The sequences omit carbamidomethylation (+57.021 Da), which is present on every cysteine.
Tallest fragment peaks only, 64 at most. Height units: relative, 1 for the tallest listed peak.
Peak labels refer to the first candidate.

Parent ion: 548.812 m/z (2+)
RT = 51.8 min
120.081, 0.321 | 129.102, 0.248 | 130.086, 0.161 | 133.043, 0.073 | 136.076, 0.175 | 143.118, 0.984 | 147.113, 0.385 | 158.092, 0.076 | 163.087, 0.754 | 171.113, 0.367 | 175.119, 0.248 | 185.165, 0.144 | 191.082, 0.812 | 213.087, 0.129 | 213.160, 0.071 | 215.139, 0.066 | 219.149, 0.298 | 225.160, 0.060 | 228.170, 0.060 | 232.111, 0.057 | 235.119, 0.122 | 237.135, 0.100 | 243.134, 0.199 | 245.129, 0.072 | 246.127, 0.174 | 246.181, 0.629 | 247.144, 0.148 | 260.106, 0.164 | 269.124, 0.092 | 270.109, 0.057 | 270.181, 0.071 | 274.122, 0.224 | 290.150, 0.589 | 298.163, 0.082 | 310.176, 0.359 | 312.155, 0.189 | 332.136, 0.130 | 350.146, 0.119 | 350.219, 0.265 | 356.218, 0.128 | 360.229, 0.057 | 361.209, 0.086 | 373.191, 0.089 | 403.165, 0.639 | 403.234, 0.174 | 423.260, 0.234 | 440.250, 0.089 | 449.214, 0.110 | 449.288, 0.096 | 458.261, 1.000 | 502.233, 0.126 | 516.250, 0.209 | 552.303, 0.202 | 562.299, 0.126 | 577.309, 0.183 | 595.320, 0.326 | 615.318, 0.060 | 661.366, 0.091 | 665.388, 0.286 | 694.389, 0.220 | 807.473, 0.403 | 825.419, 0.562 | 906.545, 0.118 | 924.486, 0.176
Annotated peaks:
| m/z | ion |
|---|---|
| 120.081 | immonium F |
| 129.102 | y1-H2O |
| 130.086 | y1-NH3 |
| 147.113 | y1 |
| 163.087 | a1 |
| 185.165 | VL-CO internal |
| 191.082 | b1 |
| 213.087 | PD internal |
| 213.160 | VL internal |
| 228.170 | y2-H2O |
| 235.119 | HP internal |
| 237.135 | VH internal |
| 246.181 | y2 |
| 290.150 | b2 |
| 298.163 | y5++ |
| 312.155 | PDV internal |
| 350.146 | HPD internal |
| 350.219 | LVH internal |
| 361.209 | y3 |
| 403.234 | b3 |
| 440.250 | y4-H2O |
| 449.214 | VHPD internal |
| 449.288 | VLVH internal |
| 458.261 | y4 |
| 577.309 | y5-H2O |
| 595.320 | y5 |
| 694.389 | y6 |
| 807.473 | y7 |
| 906.545 | y8 |
Proposed peptide: (+43.01)-FVLVHPDVK [99%]
Modified residues: carbamylation on the N-terminus
Explained intensity: 53%
From protein: Crooked neck-like protein 1 (CRNKL1, Q9BZJ0)
Position in protein: 369-377
Stretches of unproven order: none

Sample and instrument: The sample derives from Homo sapiens. Sample conditions: clinical group: histologically normal; time: adult; material: monocytes; extract: basic reversed-phase peptide fractionation; method: basic reversed-phase fractionation, LTQ Orbitrap Elite; fraction: 21. Digest: trypsin. MS2 fragmentation method: HCD.